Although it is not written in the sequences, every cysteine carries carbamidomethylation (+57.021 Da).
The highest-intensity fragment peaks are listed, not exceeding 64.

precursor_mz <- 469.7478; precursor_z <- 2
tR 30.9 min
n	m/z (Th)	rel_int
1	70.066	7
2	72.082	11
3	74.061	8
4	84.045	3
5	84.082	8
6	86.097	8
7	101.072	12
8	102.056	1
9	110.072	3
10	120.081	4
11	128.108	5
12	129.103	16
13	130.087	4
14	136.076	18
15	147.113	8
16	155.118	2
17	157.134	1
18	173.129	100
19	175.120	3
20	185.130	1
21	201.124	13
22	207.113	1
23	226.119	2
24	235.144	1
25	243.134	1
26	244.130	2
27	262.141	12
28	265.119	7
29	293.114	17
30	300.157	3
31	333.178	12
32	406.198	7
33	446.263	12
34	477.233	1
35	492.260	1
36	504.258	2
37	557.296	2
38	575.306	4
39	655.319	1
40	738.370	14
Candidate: TVYELADK, 0.99
Mods: none
Formula: C42H67N9O15
Monoisotopic mass: 937.4757 Da
Matched intensity: 87%
Bonds covered: 6 of 7
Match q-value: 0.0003
Species: Kuenenia stuttgartiensis
Residues the ladder does not order: T1-V2
Identified fragments: 72.082 V immonium, 74.061 a1, 84.045 E-H2O immonium, 84.082 K-NH3 immonium, 86.097 L/I immonium, 102.056 E immonium, 129.103 y1-H2O, 130.087 y1-NH3, 136.076 Y immonium, 147.113 y1, 157.134 internal LA-CO, 173.129 a2, 185.130 internal LA, 201.124 b2, 243.134 internal EL, 244.130 y2-H2O, 262.141 y2, 265.119 internal YE-CO, 293.114 internal YE, 300.157 internal LAD, 333.178 y3, 406.198 internal YEL, 446.263 y4, 477.233 internal YELA, 557.296 y5-H2O, 575.306 y5, 738.370 y6

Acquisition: Organisms in this study: Candidatus Kuenenia stuttgartensis and Candidatus Brocadia sapporoensis. Proteolysis: trypsin. Instrument = Q Exactive; fragmentation = HCD.